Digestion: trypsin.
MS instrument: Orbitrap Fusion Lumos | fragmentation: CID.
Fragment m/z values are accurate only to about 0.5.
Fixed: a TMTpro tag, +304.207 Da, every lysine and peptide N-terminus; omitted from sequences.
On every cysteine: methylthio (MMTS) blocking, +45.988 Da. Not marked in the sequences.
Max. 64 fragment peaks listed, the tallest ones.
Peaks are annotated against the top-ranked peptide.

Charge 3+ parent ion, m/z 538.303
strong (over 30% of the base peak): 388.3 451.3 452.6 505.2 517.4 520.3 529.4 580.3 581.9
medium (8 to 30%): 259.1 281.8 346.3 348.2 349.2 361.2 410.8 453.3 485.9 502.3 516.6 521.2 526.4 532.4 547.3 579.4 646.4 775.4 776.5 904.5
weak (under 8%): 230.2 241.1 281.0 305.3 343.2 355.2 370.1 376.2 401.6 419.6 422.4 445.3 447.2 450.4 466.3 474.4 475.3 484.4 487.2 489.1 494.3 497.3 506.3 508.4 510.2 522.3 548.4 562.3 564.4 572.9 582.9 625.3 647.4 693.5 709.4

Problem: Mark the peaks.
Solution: 451.3 y1; 517.4 b6^2; 581.9 b7^2; 580.3 y2; 388.3 b4^2; 646.4 b3; 775.4 b4; 904.5 b5; 410.8 y4-H2O^2; 547.3 b2; 776.5 b4 13C; 532.4 prec-H2O^3; 709.4 y3; 484.4 y5^2; 355.2 y3^2; 647.4 b3 13C; 562.3 y2-H2O

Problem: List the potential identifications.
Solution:
- EIVEEEEK (prob. 99%)

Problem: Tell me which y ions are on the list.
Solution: y1, y2, y3 and y5.

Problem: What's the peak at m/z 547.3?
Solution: m/z: 547.3 | Ion: b2 | Description: the first 2 residues (EI), charge 1+

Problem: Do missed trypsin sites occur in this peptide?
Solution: None.

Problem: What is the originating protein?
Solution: cGMP-inhibited 3',5'-cyclic phosphodiesterase 3B (PDE3B, Q13370), residues 1074 to 1081.